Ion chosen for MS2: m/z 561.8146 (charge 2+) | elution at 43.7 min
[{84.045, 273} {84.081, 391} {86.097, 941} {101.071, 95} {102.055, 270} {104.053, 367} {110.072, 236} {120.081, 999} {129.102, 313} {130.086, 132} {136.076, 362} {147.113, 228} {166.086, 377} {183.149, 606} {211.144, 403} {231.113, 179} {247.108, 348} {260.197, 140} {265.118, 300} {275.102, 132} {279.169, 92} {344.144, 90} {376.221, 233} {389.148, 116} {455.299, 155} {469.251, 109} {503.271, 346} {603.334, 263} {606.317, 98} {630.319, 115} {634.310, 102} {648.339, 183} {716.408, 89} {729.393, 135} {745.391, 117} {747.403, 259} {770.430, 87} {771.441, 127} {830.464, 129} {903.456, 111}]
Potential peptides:
  EYKGAVVPLF (90%)
Calculated mass: 1121.6121 Da; Precursor mass error: +2.3 ppm; Explained intensity: 60%; Protein match: Lipoprotein (ANACAC_03042, B0MHT0); Protein positions: 262-271; Taxon: Anaerostipes caccae; Precursor neutral mass: 1121.615 Da; Residues the ladder does not order: E1-V6
Identified fragments:
84.05 immonium E-H2O
84.08 immonium K-NH3
86.10 immonium L/I
102.06 a1
120.08 immonium F
136.08 immonium Y
166.09 y1
183.15 internal PL-CO
211.14 internal PL
265.12 a2
275.10 b2-H2O
279.17 y2
376.22 y3
630.32 b6-H2O
648.34 b6
729.39 b7-H2O
747.40 b7

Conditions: The study's record names Anaerostipes caccae and Pseudoramibacter alactolyticus. Recorded for this sample: material: cells; time: mid-exponential phase. Proteins were subjected to digestion with trypsin. Tandem mass spectra were obtained on Q Exactive by means of HCD fragmentation.